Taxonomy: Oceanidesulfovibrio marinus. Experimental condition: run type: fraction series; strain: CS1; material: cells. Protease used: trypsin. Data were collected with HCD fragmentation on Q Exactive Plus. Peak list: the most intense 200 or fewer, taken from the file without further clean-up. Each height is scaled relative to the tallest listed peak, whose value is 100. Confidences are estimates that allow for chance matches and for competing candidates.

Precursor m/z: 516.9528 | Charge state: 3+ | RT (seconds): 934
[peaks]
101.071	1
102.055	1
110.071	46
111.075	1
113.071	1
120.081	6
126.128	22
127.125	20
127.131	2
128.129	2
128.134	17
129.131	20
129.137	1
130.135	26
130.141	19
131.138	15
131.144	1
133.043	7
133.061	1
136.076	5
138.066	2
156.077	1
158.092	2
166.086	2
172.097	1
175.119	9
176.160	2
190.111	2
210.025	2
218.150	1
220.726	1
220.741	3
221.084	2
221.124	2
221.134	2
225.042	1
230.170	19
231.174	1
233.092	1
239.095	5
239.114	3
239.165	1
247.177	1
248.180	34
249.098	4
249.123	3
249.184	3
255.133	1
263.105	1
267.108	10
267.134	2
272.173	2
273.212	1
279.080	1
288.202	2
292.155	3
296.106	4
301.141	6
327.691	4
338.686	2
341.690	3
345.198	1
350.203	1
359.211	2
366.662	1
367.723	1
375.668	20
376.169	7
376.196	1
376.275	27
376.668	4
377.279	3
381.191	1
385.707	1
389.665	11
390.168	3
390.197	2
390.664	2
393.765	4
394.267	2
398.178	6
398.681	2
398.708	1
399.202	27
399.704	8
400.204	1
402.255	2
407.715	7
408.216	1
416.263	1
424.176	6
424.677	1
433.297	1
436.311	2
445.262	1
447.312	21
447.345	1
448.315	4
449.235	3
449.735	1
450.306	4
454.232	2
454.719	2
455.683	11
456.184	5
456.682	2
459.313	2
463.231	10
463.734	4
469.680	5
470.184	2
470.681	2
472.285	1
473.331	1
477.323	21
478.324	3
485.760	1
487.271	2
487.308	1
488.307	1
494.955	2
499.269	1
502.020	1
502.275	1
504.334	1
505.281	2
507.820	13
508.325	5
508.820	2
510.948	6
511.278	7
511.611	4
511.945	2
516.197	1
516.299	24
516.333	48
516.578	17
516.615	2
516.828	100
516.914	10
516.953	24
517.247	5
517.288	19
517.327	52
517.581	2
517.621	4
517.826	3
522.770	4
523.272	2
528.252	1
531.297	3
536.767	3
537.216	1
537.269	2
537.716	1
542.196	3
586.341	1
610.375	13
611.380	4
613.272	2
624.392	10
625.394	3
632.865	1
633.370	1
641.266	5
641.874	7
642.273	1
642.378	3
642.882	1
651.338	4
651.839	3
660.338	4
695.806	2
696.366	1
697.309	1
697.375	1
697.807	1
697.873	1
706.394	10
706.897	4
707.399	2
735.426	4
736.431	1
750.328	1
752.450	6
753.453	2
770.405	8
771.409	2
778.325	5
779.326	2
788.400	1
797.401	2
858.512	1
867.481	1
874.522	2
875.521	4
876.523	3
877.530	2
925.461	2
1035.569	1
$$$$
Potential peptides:
1. (tmt)-HESVDQFTK(tmt): 0.99
Calculated mass: 1547.8350 Da
Matched intensity: 38%
Bond coverage: 6 of 8
Neutral mass: 1547.837 Da
Order taken from the database: H1-S3
Fragment assignments: y1+ (376.275); y2+ (477.323); y2++ (239.165); y3+ (624.392); y4+ (752.450); y5+ (867.481); b3++ (292.155); b4++ (341.690); b5+ (797.401); b5++ (399.202); b6+ (925.461); b6++ (463.231); b7++ (536.767); y2-H2O+ (459.313); y4-NH3+ (735.426); y4-H2O++ (367.723); y7-H2O+ (1035.569); b5-H2O++ (390.197); b6-H2O++ (454.232); b6-NH3++ (454.719); b7-NH3++ (528.252); prec-H2O+++ (510.948); prec-NH3+++ (511.278); prec+++ (516.953); imm. Q (101.071); imm. E (102.055); imm. H (110.071); imm. F (120.081); whole tag (230.170); tag reporter (126.128); tag reporter (127.125); tag reporter (127.131); tag reporter (128.129); tag reporter (128.134); tag reporter (129.131); tag reporter (129.137); tag reporter (130.135); tag reporter (130.141); tag reporter (131.138); tag reporter (131.144); imm. H M+1 (111.075); whole tag M+1 (231.174); y1+ M+1 (377.279); b5++ M+1 (399.704); b5++ M+2 (400.204); b6++ M+1 (463.734); y2+ M+1 (478.324); prec-NH3+++ M+1 (511.611); prec-NH3+++ M+2 (511.945); prec+++ M+1 (517.288); prec+++ M+2 (517.621); b7++ M+1 (537.269); y3+ M+1 (625.394); y4-NH3+ M+1 (736.431); y4+ M+1 (753.453)